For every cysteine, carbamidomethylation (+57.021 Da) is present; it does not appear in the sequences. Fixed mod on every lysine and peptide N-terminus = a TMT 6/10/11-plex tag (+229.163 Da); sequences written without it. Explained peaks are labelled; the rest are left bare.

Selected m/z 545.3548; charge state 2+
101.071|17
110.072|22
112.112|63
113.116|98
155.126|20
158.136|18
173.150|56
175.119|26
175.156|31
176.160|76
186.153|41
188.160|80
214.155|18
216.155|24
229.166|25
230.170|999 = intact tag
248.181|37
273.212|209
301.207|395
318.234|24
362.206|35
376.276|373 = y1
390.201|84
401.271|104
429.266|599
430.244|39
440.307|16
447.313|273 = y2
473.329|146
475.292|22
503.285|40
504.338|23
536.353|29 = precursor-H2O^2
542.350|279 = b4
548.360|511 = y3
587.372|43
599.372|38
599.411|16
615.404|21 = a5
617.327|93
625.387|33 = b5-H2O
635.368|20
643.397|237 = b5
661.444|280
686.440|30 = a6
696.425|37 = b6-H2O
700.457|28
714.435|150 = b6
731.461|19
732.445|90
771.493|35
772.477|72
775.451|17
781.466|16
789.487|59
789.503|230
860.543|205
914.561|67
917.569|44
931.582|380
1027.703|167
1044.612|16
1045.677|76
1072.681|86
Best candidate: IGAATAK
Confidence in the match: 0.70
Runners-up: none in contention

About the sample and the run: Sample origin: Staphylococcus aureus. Cells or lysate treated with ticagrelor doses, heated across a temperature range; soluble protein collected, processed by modified SP3, trypsin-digested, TMT-labelled, analysed by shotgun LC-MS/MS on a Q Exactive Orbitrap. Recorded for this sample: tmt mix: ticagrelor doses and temperatures (2D thermal proteome profiling). The enzyme used for digestion was trypsin. Mass spectrometer: Q Exactive.